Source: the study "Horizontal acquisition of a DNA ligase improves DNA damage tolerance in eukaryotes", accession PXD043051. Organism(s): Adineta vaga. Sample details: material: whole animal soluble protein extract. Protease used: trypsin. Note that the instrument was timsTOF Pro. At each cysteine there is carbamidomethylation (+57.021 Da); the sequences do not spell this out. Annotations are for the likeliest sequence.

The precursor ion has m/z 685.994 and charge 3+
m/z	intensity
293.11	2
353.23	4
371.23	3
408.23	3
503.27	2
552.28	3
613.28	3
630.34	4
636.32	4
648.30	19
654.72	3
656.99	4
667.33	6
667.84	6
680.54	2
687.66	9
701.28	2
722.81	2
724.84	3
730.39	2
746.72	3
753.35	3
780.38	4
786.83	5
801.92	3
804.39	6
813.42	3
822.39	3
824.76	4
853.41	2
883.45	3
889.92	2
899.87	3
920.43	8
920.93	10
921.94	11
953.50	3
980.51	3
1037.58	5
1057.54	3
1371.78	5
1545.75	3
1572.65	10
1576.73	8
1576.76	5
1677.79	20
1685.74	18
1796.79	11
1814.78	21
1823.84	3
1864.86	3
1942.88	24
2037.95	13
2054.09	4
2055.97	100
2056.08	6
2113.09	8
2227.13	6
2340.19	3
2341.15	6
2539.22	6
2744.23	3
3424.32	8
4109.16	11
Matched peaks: 667.33 is y5+; 804.39 is y6+ +H; 613.28 is y9++ +EYE; 1572.65 is y12+ +EMS; 786.83 is y12++; 1685.74 is y13+ +I; 1814.78 is y14+ +E; 1942.88 is y15+ +K; 371.23 is b3+ +LKE; 1796.79 is y14-H2O+; 813.42 is b7-H2O+; 2055.97 is precursor+
Suggested sequence: LKEIEMSEYEHEVYEK
Confidence in the match: 0.90
Modifications: none
Molecular formula: C91H138N20O32S
Bond coverage: 7 of 15
Neutral mass: 2054.960 Da
Residues whose order the peaks leave open: E5-S7, E8-E10, E12-K16